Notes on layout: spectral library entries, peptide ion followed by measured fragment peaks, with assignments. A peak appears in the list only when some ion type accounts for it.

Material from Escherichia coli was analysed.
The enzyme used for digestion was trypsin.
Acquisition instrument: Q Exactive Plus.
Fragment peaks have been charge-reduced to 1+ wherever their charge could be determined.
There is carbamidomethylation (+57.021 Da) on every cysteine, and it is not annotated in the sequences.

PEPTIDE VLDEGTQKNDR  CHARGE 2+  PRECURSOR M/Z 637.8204
175.119[15] y1
185.164[79] a2
213.160[30] b2
328.185[11] b3
404.189[16] y3
474.230[59] y8++
531.745[89] y9++
628.814[26] precursor-H2O++
629.308[25] precursor-NH3++
818.406[55] y7
947.445[18] y8
1062.478[97] y9
1100.511[16] b10
1175.560[172] y10
1274.633[999] precursor
Posterior probability: 99%